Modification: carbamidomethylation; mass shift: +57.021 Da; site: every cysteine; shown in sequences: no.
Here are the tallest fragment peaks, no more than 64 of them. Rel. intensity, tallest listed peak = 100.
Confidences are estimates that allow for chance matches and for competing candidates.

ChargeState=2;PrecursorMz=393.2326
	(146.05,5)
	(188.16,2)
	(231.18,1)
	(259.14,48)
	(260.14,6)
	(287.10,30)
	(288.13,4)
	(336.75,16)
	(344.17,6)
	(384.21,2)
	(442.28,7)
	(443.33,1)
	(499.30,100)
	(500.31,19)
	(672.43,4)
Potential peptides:
1. TGKGPAVR, probability 55%
Neutral mass: 784.451 Da
Annotation:
	(146.05,5) (unknown)
	(188.16,2) (unknown)
	(231.18,1) (unknown)
	(259.14,48) (a3)
	(260.14,6) (unknown)
	(287.10,30) (b3)
	(288.13,4) (unknown)
	(336.75,16) (unknown)
	(344.17,6) (b4)
	(384.21,2) (precursor-H2O(2+))
	(442.28,7) (y4)
	(443.33,1) (y4 iso1)
	(499.30,100) (y5)
	(500.31,19) (y5 iso1)
	(672.43,4) (unknown)

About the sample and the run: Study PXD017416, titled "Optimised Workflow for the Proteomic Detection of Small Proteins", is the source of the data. Species: Bacillus subtilis subsp. subtilis str. 168. Conditions of this sample: strain: 168 trp+; material: cells (intracellular proteins); extract: Arg-C digest; method: LTQ Orbitrap Elite, CID. Fragmentation type: CID. Fragments were measured at unit resolution, so match them within 0.5 m/z.